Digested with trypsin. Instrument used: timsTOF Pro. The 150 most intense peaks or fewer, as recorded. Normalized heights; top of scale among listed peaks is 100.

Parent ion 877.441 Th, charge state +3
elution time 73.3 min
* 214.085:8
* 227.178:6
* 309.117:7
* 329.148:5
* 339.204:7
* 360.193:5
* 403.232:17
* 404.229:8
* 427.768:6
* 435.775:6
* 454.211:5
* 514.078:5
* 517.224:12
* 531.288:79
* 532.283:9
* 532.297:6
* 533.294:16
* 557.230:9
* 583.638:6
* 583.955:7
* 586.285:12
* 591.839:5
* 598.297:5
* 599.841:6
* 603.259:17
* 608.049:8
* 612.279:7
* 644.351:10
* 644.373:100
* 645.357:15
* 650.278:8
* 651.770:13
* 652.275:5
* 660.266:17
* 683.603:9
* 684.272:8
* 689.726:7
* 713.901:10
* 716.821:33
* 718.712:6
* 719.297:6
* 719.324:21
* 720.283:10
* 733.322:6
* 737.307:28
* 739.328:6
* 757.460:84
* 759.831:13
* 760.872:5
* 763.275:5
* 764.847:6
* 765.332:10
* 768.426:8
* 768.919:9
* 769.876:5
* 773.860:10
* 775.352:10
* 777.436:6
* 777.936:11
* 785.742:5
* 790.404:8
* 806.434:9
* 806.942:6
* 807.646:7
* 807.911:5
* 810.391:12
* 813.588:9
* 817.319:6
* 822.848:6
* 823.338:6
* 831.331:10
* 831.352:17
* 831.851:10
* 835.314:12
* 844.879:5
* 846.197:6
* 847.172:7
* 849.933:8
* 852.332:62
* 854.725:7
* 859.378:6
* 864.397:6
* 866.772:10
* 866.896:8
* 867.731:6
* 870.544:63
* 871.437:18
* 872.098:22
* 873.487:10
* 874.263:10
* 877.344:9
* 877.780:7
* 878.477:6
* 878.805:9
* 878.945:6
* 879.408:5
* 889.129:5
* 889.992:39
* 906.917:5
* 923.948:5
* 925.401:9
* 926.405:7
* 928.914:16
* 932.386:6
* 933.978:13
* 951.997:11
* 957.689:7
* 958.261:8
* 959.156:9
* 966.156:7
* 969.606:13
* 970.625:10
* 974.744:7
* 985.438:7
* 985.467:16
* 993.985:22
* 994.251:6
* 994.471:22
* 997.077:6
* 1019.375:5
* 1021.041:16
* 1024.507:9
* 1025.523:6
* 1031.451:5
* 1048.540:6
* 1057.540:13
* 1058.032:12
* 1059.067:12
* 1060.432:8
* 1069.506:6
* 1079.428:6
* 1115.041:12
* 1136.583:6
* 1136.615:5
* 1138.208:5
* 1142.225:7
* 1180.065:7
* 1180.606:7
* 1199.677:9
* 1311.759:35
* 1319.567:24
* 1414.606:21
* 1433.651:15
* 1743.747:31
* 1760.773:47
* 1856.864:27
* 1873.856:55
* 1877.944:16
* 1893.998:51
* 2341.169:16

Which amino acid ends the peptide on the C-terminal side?
R, arginine.

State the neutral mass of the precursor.
2629.301 Da, i.e. (m/z − 1.00728) × 3.

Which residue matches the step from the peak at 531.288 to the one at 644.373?
Gap 113.085: leucine or isoleucine (L/I), residue mass 113.084.

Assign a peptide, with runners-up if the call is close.
- SVSENGYDPQQNLNDVLLLQLDR	0.99

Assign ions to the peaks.
329.148,int(NDV)
403.232,y3
435.775,y7^2
517.224,b5
531.288,y4
532.297,y4 M+1
557.230,b6-NH3
599.841,y10^2
644.373,y5
719.297,b7-H2O
720.283,b7-NH3
737.307,b7
757.460,y6
768.426,y13-H2O^2
768.919,y13-NH3^2
777.436,y13^2
835.314,b8-NH3
852.332,b8
870.544,y7
871.437,p-H2O^3
889.992,y15^2
969.606,y8
1048.540,y18-H2O^2
1057.540,y18^2
1058.032,y18^2 M+1
1060.432,b10-NH3
1311.759,y11
1319.567,b12
1414.606,b13-H2O
1743.747,b16-NH3
1760.773,b16
1873.856,b17
1893.998,y16
2341.169,b21

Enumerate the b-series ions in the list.
b5, b7, b8, b12, b16, b17 and b21.

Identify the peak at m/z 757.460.
mz=757.460; ion=y6; description=the last 6 residues (LLQLDR), charge 1+

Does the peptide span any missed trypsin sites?
Zero.